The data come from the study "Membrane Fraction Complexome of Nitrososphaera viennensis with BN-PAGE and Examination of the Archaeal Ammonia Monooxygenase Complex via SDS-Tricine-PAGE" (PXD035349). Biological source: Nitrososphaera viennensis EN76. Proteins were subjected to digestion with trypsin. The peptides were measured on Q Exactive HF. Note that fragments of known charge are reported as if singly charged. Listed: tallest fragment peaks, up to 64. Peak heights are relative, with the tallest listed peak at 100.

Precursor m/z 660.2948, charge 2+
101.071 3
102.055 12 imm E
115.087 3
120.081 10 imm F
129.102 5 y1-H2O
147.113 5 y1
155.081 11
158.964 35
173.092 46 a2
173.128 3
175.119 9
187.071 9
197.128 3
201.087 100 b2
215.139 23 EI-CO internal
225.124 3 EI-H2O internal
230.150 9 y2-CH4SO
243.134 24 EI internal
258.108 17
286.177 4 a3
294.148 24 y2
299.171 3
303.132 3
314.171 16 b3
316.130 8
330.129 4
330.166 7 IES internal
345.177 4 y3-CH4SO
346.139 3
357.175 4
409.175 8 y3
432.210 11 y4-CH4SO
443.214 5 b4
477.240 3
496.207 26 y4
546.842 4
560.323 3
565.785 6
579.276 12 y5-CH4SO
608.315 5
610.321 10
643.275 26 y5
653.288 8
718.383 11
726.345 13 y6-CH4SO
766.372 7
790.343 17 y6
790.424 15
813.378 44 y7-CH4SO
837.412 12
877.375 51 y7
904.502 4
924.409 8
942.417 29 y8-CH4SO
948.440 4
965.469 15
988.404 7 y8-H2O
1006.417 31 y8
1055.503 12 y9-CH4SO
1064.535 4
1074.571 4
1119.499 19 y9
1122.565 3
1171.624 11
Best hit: AEIESFFSDM[+15.9949]K (confidence 99%)
Residues the ladder does not order: A1-E2